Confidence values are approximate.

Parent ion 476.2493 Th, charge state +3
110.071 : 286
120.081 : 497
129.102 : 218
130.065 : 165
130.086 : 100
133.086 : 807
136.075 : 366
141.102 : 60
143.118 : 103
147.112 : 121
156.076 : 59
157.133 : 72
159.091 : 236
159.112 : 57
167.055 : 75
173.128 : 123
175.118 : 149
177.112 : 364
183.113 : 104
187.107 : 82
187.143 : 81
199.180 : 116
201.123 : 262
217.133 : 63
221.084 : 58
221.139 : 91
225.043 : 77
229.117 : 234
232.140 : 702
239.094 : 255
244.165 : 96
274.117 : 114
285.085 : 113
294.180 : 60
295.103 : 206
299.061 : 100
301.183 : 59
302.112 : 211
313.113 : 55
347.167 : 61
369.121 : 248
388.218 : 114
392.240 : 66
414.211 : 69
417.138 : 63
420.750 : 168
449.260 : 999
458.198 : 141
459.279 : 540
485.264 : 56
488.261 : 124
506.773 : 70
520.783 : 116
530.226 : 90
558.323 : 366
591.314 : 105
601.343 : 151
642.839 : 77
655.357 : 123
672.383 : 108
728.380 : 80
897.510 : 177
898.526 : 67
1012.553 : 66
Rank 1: LDWDPK(+114.04)GISGPK, probability 0.99
Mods: a diglycine remnant of ubiquitin on K6 | Backbone bonds with an ion: 8 of 11 | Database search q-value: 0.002 | Precursor neutral mass: 1425.726 Da | Termini: one end was not made by the enzyme
What each peak is:
mz,ion
449.260,y8++
558.323,y6
201.123,a2
159.091,immonium W
229.117,b2
129.102,y1-H2O
897.510,y8
147.112,y1
388.218,y4
130.086,y1-NH3
244.165,y2
530.226,b4
506.773,y9++
417.138,int. DWD
301.183,y3

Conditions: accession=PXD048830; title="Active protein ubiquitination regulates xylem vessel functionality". The sample under study is from Arabidopsis thaliana. Sample conditions: material: seedling; treatment: dexamethasone (DEX); dose: 10 uM; time: 6 h; medium: Murashige and Skoog medium; extract: ubiquitin remnant (K-ε-GG) peptide immunoprecipitation. The peptides come from proteins digested with trypsin. Fragmentation was carried out by HCD, with Q Exactive Plus as the instrument.